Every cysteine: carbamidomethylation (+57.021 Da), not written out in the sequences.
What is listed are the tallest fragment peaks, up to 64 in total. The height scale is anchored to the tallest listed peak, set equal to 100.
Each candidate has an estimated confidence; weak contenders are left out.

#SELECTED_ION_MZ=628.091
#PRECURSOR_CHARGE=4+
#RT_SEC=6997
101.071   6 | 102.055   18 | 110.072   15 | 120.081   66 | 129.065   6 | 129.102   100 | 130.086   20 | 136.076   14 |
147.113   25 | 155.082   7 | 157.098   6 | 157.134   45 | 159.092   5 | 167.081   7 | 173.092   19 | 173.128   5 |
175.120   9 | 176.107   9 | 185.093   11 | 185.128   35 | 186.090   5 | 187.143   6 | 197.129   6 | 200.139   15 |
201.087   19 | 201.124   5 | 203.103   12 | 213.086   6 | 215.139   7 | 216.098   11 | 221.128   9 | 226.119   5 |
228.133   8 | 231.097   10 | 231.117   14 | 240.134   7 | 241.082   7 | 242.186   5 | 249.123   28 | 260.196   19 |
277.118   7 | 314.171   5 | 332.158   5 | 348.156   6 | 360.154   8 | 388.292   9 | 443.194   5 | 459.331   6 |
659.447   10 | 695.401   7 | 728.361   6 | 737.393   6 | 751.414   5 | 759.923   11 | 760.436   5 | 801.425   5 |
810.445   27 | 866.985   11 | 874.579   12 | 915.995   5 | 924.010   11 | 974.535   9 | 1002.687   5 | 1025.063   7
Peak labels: {"y1": 147.113, "y2": 260.196, "y3": 388.292, "y4": 459.331, "y6": 659.447, "y8": 874.579, "y12++": 695.401, "y13++": 759.923, "y14++": 810.445, "y15++": 866.985, "y16++": 924.010, "y17++": 974.535, "y18++": 1025.063, "b2": 185.128, "b3": 314.171, "y1-H2O": 129.102, "y1-NH3": 130.086, "y2-H2O": 242.186, "y13-NH3++": 751.414, "a2": 157.134, "internal AE-CO": 173.092, "internal SL-CO": 173.128, "internal TT-H2O": 185.093, "internal LT-CO": 187.143, "internal LT-H2O": 197.129, "internal AK": 200.139, "internal AE": 201.087, "internal SL": 201.124, "internal TT": 203.103, "internal TE-H2O": 213.086, "internal LT": 215.139, "internal TN": 216.098, "internal FT-CO": 221.128, "internal NL": 228.133, "internal TE": 231.097, "internal FT": 249.123, "internal EF": 277.118, "internal AEF": 348.156, "imm(E)": 102.055, "imm(F)": 120.081}
Leading candidate: IAEFTTNLTEEEEKSKSLAKLK
Reliability: high, 99%
PTMs: none; Monoisotopic mass: 2508.3323 Da; Bonds covered: 15 of 21; Protein: Myosin-9 (MYH9, P35579); Residues: 1001-1022; Protein's organism: Homo sapiens; Neutral mass: 2508.335 Da; Order taken from the database: I1-A2, E11-K14, S15-K16, S17-L18

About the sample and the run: The sample analysed here came from Homo sapiens. The sample: material: peripheral blood mononuclear cells; treatment: inflammatory stimulation; extract: cytoplasmic protein fraction; method: Q Exactive, shotgun LC-MS/MS. Digestion enzyme: trypsin. Frag. method: HCD.